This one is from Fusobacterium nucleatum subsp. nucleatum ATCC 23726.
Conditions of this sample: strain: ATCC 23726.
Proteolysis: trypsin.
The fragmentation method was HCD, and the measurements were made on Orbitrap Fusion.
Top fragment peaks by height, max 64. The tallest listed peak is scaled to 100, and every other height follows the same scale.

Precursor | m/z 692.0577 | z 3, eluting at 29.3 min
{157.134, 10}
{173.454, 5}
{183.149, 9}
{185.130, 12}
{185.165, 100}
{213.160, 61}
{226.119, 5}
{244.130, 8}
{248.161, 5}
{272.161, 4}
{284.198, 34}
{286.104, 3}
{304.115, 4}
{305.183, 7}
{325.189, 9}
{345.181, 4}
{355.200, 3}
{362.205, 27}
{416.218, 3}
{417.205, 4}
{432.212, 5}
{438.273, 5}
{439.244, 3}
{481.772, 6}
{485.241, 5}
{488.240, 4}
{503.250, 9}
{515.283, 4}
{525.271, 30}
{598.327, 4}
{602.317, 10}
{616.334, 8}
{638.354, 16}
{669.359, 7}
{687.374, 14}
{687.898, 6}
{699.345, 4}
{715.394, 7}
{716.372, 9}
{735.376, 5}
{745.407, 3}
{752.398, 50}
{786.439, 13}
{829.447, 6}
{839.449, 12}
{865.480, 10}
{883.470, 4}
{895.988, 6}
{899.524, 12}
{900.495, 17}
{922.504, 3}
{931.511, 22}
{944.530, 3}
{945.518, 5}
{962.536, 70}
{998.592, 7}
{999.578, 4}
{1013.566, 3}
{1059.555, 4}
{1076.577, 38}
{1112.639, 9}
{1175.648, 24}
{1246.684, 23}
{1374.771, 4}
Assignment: VIALSTDKAVNPINLYGGTK
Confidence: very high
Modified residues: none; Formula: C93H156N24O29; Calculated mass: 2073.1470 Da; Precursor error: +2.1 ppm; Matched intensity: 81%; Bonds covered: 16 of 19; From protein: UDP-N-acetylglucosamine 4,6-dehydratase (pseB, D5RFG3); Organism: Fusobacterium nucleatum; Measured neutral mass: 2073.151 Da; Order not fixed by the main ion series: V1-I2, S5-T6, T19-K20
Fragment annotation:
157.13	IA-28 internal
185.13	IA internal
185.17	a2
213.16	b2
244.13	DK internal
248.16	y2
272.16	ALS internal
284.20	b3
286.10	STD-18 internal
304.12	STD internal
305.18	y3
325.19	NPI internal
345.18	y4-17
362.21	y4
416.22	TDKA internal
432.21	STDK internal
438.27	PINL internal
481.77	y9^2
525.27	y5
638.35	y6
687.90	y13^2
735.38	y7-17
745.41	y14^2
752.40	y7
839.45	y16^2
865.48	y8
895.99	y17^2
899.52	b9
922.50	y18-18^2
931.51	y18^2
944.53	y9-18
945.52	y9-17
962.54	y9
998.59	b10
1059.56	y10-17
1076.58	y10
1112.64	b11
1175.65	y11
1246.68	y12
1374.77	y13